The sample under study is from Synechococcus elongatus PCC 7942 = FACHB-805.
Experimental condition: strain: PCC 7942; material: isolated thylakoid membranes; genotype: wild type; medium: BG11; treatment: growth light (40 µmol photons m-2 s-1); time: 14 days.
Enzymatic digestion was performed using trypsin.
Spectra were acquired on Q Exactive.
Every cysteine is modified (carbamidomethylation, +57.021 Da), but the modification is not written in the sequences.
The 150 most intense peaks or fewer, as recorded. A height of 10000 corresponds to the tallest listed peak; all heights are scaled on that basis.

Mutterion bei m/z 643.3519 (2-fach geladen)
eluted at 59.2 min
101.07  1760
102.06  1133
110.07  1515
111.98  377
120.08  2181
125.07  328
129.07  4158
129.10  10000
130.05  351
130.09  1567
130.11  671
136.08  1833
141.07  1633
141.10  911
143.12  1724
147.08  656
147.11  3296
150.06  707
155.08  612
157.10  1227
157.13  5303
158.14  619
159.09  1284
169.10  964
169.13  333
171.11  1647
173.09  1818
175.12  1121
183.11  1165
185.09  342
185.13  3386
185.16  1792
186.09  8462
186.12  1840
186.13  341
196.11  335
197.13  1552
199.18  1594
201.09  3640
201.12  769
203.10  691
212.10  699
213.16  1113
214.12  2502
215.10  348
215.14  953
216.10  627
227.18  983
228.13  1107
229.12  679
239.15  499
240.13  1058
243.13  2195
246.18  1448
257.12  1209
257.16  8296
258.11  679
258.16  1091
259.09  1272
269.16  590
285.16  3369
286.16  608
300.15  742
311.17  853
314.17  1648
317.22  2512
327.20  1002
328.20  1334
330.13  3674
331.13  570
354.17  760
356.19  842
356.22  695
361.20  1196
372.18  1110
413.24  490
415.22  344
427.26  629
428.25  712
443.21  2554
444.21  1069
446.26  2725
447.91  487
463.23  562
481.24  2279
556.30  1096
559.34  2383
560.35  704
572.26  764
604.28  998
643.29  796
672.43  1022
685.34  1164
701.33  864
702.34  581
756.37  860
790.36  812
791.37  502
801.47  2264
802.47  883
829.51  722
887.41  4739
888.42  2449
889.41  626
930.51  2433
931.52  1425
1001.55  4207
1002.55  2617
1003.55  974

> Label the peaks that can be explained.
101.07 (a2), 102.06 (immonium E), 129.07 (b2), 129.10 (y1-H2O), 130.09 (y1-NH3), 130.11 (y1-H2O isotope), 147.11 (y1), 186.09 (b3), 214.12 (GGV internal), 228.13 (GVA internal), 246.18 (y2), 257.16 (a4), 258.16 (a4 isotope), 285.16 (b4), 286.16 (b4 isotope), 300.15 (VAE internal), 314.17 (IEA internal), 317.22 (y3), 328.20 (a5), 330.13 (AEE internal), 331.13 (AEE internal isotope), 354.17 (EEI-H2O internal), 356.19 (b5), 356.22 (EII internal), 372.18 (EEI internal), 413.24 (IEAV internal), 427.26 (IIEA internal), 428.25 (y4-H2O), 443.21 (AEEI internal), 444.21 (AEEI internal isotope), 446.26 (y4), 559.34 (y5), 560.35 (y5 isotope), 672.43 (y6), 801.47 (y7), 802.47 (y7 isotope), 930.51 (y8), 931.52 (y8 isotope), 1001.55 (y9), 1002.55 (y9 isotope), 1003.55 (y9 2nd isotope)

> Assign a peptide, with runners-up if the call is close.
AGGVAEEIIEAVK, confident, 99%

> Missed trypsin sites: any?
None present.

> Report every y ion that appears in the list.
y1, y2, y3, y4, y5, y6, y7, y8 and y9.

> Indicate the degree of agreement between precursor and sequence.
A theoretical m/z of 643.3535 puts the error at -2.6 ppm.

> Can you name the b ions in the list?
b2, b3, b4 and b5.